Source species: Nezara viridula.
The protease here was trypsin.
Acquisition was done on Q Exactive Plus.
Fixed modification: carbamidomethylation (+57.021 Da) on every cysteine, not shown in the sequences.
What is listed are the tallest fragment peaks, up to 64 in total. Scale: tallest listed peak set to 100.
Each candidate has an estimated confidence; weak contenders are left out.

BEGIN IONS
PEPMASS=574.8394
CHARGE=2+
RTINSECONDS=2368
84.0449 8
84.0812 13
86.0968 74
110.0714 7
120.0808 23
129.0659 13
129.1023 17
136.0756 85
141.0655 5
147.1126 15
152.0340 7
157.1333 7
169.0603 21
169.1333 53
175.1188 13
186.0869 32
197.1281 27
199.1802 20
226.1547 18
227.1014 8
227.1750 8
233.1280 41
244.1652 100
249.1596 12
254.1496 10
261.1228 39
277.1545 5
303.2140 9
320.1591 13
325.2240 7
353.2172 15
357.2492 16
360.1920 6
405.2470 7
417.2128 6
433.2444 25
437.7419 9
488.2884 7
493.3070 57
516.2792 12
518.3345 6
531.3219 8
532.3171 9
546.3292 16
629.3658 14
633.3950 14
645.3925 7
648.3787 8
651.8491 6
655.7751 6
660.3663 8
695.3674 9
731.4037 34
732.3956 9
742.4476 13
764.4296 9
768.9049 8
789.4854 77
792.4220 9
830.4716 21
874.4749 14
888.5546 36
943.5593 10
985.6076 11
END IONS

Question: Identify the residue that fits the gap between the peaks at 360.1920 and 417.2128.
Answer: Gap: 57.0208 | Match: glycine (G) | Residue mass: 57.0215

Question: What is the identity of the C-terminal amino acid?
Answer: Lysine, written K.

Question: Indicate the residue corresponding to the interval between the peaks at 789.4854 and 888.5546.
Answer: Here the gap is 99.0692, a match for valine (V) with its residue mass of 99.0684.

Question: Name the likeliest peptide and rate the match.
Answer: YPVGVYILPK, 99%

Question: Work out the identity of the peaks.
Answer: 84.0812 -> imm(K-NH3) | 86.0968 -> imm(L/I) | 129.1023 -> y1-H2O | 136.0756 -> imm(Y) | 147.1126 -> y1 | 169.1333 -> int(PV-CO) | 197.1281 -> int(PV) | 199.1802 -> int(IL-CO) | 226.1547 -> y2-H2O | 227.1750 -> int(IL) | 233.1280 -> a2 | 244.1652 -> y2 | 249.1596 -> int(YI-CO) | 254.1496 -> int(PVG) | 261.1228 -> b2 | 277.1545 -> int(YI) | 320.1591 -> int(GVY) | 353.2172 -> int(PVGV) | 357.2492 -> y3 | 360.1920 -> b3 | 417.2128 -> b4 | 433.2444 -> int(GVYI) | 488.2884 -> a5 | 493.3070 -> y9++ | 516.2792 -> b5 | 629.3658 -> int(PVGVYI) | 633.3950 -> y5 | 764.4296 -> a7 | 789.4854 -> y7 | 792.4220 -> b7 | 888.5546 -> y8 | 985.6076 -> y9
Further peaks fit a co-eluting peptide: GQFSTEELVAEVEKR (3+, m/z 574.63): 175.1188 -> y1 | 186.0869 -> b2 | 303.2140 -> y2 | 531.3219 -> y4 | 660.3663 -> y5 | 731.4037 -> y6 | 830.4716 -> y7 | 943.5593 -> y8